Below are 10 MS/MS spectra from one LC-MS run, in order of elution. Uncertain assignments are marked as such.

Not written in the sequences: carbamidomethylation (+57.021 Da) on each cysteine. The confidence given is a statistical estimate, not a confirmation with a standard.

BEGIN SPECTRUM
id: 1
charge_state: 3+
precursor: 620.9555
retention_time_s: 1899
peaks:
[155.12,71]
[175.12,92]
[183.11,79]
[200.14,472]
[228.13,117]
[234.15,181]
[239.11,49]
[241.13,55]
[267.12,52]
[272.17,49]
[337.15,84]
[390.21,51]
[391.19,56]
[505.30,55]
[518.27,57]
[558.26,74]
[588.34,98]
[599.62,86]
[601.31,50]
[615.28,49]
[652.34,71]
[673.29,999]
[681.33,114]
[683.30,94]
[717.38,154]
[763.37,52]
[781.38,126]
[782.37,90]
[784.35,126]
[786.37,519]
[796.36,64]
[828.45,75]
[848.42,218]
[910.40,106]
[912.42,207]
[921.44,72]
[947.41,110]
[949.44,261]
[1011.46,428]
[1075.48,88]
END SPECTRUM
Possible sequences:
- TREGNDLYMEM(+15.99)KE(+14.02)SK: 50%
- TREGNDLYMEM(+15.99)K(+14.02)ESK: 40%
Measured neutral mass: 1859.845 Da
Identified fragments for the first candidate:
234.15  y2
505.30  y4
652.34  y5
781.38  y6
391.19  y6 2+
912.42  y7
1075.48  y8
558.26  b5
673.29  b6
337.15  b6 2+
786.37  b7
949.44  b8
588.34  y5-CH4SO
717.38  y6-CH4SO
763.37  y6-H2O
848.42  y7-CH4SO
241.13  b2-NH3
921.44  a8
599.62  precursor-CH4SO 3+
615.28  precursor-NH3 3+

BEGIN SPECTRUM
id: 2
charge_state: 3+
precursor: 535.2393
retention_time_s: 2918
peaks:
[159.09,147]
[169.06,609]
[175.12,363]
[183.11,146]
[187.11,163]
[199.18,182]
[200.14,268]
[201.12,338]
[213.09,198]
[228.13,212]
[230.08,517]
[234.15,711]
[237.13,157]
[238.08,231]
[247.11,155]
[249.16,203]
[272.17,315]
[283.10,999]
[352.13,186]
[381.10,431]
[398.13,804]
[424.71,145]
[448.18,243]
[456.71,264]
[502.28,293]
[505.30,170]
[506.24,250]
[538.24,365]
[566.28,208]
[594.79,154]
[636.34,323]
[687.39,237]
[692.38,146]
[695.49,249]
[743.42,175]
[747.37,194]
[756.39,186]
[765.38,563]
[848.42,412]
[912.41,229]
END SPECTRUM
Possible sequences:
- EGNDLYM(+15.99)EMKE(+14.02)SK: 50%
- EGNDLYM(+15.99)EMK(+14.02)ESK: 40%
Measured neutral mass: 1602.696 Da
Identified fragments for the first candidate:
234.15  y2
505.30  y4
636.34  y5
765.38  y6
912.41  y7
456.71  y7 2+
538.24  y8 2+
594.79  y9 2+
747.37  y6-H2O
848.42  y7-CH4SO
424.71  y7-CH4SO 2+
506.24  y8-CH4SO 2+
169.06  b2-H2O
283.10  b3-H2O
398.13  b4-H2O

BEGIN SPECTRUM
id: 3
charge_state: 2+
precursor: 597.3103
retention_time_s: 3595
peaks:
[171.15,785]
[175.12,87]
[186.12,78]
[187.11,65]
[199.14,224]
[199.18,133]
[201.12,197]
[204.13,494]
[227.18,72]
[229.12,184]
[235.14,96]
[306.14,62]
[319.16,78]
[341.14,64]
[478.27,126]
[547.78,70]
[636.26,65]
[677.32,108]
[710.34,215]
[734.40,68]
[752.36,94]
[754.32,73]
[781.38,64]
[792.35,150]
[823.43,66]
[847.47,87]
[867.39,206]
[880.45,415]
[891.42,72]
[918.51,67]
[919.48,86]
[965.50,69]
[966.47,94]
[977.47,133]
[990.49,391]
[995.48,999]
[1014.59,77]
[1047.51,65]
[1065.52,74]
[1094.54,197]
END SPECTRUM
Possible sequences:
- VVDALGNAIDGK and a sodium ion in place of a proton (+21.982 Da), position not fixed by the fragments: 40%
Measured neutral mass: 1192.606 Da
Identified fragments:
204.13  y2
319.16  y3
995.48  y10
1094.54  y11
547.78  y11 2+
199.14  b2
990.49  b10
1047.51  b11
186.12  y2-H2O
187.11  y2-NH3
977.47  y10-H2O
171.15  a2
201.12  ID-CO internal
229.12  ID internal

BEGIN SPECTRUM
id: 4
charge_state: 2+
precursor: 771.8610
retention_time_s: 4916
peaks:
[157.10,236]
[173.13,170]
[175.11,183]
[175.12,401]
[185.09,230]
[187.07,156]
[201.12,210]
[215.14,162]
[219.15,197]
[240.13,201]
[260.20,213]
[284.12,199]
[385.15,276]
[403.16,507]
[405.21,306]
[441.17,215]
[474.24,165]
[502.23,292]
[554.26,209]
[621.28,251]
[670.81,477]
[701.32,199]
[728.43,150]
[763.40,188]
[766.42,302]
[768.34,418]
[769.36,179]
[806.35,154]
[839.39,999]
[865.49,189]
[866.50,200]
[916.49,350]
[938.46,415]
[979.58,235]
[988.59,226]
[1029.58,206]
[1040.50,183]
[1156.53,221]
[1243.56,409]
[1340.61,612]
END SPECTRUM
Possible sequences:
- TTPSW(+31.99)VAFTESER: 90%
Chemical formula: C67H99N17O25 | Monoisotopic mass: 1541.6998 Da | Share of listed intensity explained: 48% | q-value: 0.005 | Measured neutral mass: 1541.707 Da
Identified fragments:
175.12  y1
621.28  y5
839.39  y7
938.46  y8
1156.53  y9
1243.56  y10
1340.61  y11
670.81  y11 2+
502.23  y4-H2O
185.09  b2-H2O
175.11  a2
385.15  PSW(+31.99)-H2O internal
403.16  PSW(+31.99) internal

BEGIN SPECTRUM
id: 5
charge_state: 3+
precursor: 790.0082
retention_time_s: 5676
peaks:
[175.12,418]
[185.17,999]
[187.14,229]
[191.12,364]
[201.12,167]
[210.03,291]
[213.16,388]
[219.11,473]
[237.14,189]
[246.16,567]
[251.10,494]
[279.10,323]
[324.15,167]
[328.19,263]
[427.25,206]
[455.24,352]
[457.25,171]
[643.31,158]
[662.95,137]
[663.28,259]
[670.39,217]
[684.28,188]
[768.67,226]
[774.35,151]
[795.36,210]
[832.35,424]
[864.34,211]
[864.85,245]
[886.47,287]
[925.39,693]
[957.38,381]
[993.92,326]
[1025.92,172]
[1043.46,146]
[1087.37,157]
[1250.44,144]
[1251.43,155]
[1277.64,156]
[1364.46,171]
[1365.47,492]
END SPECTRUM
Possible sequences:
- AFVHWYVGEGM(+15.99)EEGEFSEAR + a sodium ion in place of a proton (+21.982 Da) (site open): 35%
Measured neutral mass: 2367.003 Da
Identified fragments:
175.12  y1
246.16  y2
795.36  y7
864.34  y15 2+
957.38  y16 2+
1025.92  y17 2+
684.28  y17 3+
219.11  b2
455.24  b4
832.35  y15-CH4SO 2+
925.39  y16-CH4SO 2+
993.92  y17-CH4SO 2+
191.12  a2
427.25  a4
768.67  precursor-CH4SO 3+
864.85  y15 2+ isotope

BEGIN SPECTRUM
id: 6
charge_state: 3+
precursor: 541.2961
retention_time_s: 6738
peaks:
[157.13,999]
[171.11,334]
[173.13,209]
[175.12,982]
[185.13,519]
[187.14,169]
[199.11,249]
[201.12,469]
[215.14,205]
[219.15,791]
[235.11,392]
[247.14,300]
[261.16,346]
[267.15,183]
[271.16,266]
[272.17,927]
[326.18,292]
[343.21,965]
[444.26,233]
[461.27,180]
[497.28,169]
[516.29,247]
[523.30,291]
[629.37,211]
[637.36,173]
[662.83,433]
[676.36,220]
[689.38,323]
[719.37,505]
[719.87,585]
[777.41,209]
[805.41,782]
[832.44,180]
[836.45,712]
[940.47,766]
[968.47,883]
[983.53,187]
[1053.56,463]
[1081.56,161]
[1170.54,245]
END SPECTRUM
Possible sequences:
- ALIAAVDEYIPTPAR plus a sodium ion in place of a proton (+21.982 Da), site not determined: 90%
Measured neutral mass: 1620.866 Da
Identified fragments:
175.12  y1
343.21  y3
444.26  y4
271.16  y5 2+
662.83  y12 2+
719.37  y13 2+
185.13  b2
805.41  b8
968.47  b9
1081.56  b10
326.18  y3-NH3
523.30  y5-H2O
157.13  a2
777.41  a8
940.47  a9
1053.56  a10
171.11  AV internal
199.11  PT internal
719.87  y13 2+ isotope

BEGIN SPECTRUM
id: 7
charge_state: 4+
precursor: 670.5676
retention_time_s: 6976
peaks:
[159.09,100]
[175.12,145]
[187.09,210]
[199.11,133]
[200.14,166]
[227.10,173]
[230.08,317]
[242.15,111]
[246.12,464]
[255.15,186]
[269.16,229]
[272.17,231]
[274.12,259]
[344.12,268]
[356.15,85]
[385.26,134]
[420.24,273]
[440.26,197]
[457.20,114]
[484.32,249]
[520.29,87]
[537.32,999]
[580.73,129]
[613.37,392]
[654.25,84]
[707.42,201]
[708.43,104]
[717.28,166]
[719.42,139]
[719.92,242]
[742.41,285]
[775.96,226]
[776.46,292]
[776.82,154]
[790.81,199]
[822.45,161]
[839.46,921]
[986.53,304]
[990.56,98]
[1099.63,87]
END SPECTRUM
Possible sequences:
- SWM(+15.99)AAQDQPHENFIFPEEVLPR with a sodium ion in place of a proton (+21.982 Da); the site is not settled: 90%
Measured neutral mass: 2678.241 Da
Identified fragments:
175.12  y1
272.17  y2
385.26  y3
484.32  y4
613.37  y5
742.41  y6
839.46  y7
420.24  y7 2+
986.53  y8
274.12  b2
717.28  b12 2+
790.81  b13 2+
255.15  y2-NH3
246.12  a2
199.11  PE-CO internal
227.10  PE internal
356.15  PEE internal
159.09  immonium W

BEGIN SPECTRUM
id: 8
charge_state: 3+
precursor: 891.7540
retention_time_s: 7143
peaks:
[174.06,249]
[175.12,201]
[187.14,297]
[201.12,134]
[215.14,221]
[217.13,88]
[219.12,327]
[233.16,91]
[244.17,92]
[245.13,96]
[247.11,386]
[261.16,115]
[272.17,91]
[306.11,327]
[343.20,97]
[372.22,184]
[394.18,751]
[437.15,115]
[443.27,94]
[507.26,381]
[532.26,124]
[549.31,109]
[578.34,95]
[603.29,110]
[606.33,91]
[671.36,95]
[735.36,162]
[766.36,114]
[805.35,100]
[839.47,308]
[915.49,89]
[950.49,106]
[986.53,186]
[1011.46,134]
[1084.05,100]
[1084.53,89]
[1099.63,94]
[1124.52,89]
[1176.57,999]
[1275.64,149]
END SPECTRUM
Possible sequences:
- SW(+31.99)MAAQDQPHENFIFPEEVLPR: 40%
Measured neutral mass: 2672.240 Da
Identified fragments:
175.12  y1
272.17  y2
839.47  y7
986.53  y8
306.11  b2
437.15  b3

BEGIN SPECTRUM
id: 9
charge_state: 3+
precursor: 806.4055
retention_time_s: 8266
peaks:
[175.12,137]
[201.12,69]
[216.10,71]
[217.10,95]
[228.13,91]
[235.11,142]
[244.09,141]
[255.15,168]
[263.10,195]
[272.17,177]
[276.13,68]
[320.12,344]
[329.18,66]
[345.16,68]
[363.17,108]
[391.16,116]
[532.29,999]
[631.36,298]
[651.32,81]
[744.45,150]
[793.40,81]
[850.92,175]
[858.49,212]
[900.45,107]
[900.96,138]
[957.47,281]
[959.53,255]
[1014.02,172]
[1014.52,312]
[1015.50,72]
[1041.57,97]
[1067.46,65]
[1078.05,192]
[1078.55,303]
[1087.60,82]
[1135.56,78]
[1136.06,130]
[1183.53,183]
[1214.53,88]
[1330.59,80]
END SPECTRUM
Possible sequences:
- FDGALNVDVTEFQTNLVPYPR and a sodium ion in place of a proton (+21.982 Da), position not fixed by the fragments: 90%
Measured neutral mass: 2416.195 Da
Identified fragments:
175.12  y1
272.17  y2
532.29  y4
631.36  y5
744.45  y6
858.49  y7
959.53  y8
1087.60  y9
793.40  y13 2+
850.92  y14 2+
900.45  y15 2+
957.47  y16 2+
1014.02  y17 2+
1078.05  y19 2+
1135.56  y20 2+
263.10  b2
320.12  b3
391.16  b4
1183.53  b11
1330.59  b12
255.15  y2-NH3
235.11  a2
363.17  a4
201.12  VT internal
216.10  TN internal
228.13  LN internal
244.09  DGA internal
276.13  FQ internal
329.18  TNL internal
900.96  y15 2+ isotope
1014.52  y17 2+ isotope
1078.55  y19 2+ isotope
1136.06  y20 2+ isotope

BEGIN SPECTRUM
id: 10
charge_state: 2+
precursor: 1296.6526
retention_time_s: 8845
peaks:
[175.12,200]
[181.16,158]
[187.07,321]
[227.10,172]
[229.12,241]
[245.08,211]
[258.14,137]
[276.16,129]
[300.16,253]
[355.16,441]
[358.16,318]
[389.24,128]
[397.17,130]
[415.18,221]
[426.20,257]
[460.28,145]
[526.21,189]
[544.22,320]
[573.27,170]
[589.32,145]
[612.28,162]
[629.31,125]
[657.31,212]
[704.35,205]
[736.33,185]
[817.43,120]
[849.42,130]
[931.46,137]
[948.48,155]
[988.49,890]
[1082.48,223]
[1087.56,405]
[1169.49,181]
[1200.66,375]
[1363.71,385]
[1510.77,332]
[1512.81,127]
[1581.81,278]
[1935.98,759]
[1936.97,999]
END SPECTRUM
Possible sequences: unidentified
Measured neutral mass: 2591.291 Da

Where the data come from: Digestion protease: trypsin. The instrument used was Q Exactive.